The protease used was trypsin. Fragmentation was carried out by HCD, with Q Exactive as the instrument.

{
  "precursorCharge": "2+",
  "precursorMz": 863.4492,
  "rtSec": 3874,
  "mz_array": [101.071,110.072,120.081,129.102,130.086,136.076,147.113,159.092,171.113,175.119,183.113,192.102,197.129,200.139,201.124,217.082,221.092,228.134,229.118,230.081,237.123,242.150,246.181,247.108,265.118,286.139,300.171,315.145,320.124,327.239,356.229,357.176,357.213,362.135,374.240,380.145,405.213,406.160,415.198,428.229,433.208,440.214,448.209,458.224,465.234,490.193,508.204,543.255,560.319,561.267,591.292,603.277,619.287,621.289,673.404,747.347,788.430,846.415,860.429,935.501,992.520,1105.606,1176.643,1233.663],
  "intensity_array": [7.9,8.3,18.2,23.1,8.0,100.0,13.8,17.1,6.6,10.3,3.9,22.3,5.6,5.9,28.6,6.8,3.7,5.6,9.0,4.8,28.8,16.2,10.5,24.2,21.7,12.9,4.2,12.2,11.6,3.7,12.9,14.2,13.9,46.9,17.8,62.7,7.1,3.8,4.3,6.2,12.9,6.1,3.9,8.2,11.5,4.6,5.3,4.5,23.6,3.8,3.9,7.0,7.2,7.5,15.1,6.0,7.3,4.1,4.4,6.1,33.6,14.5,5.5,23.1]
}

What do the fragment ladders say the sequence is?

The precursor is at m/z 863.4492, its charge is 2+, and its neutral mass is 1724.884 Da.

y ions, from the C-terminus, starting at water plus a proton (19.018):
y1 147.113: +128.095 = K
y2 246.181: +99.068 = V
y3 374.240: +128.059 = Q
y4 560.319: +186.079 = W
y5 673.404: +113.085 = L/I
y6 788.430: +115.026 = D
y7 935.501: +147.071 = F
y8 992.520: +57.019 = G
y9 1105.606: +113.086 = L/I
y10 1176.643: +71.037 = A
y11 1233.663: +57.020 = G
Subtracting the last y ion from MH+: 492.23 = a stretch that the mass alone does not identify

The b series goes from the N-terminus, and its starting value is a proton (1.007):
b2 265.118: +264.111 = perhaps T + Y (order unknown)
b3 380.145: +115.027 = D
b? 621.289: +241.144 = perhaps L/I + Q (order unknown)

b 380.145 plus y 1233.663 differs from the neutral mass plus two protons by 113.09 = L/I

Sequence with mass gaps: <gap 264.111>DLGALGFDLWQVK. I and L are not distinguished.

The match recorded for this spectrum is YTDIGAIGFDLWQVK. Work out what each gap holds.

264.111: YT, 264.111 by calculation
Its calculated mass is 1724.877 Da, and the precursor gives 1724.884.

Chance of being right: 99%
Fragment assignments:
mz,ion
147.11,y1
246.18,y2
374.24,y3
560.32,y4
673.40,y5
788.43,y6
935.50,y7
992.52,y8
1105.61,y9
1176.64,y10
1233.66,y11
265.12,b2
380.15,b3
621.29,b6
129.10,y1-H2O
130.09,y1-NH3
356.23,y3-H2O
357.21,y3-NH3
247.11,b2-H2O
362.14,b3-H2O
603.28,b6-H2O
237.12,a2
171.11,internal-IG
200.14,internal-QV-CO
201.12,internal-DI-CO
217.08,internal-TD
228.13,internal-QV
229.12,internal-DI
242.15,internal-IGA
286.14,internal-DIG
300.17,internal-LW
315.15,internal-WQ
320.12,internal-GFD
357.18,internal-DIGA
415.20,internal-DLW
428.23,internal-LWQ
433.21,internal-IGFD
543.26,internal-DLWQ
101.07,immonium Q
120.08,immonium F
136.08,immonium Y
159.09,immonium W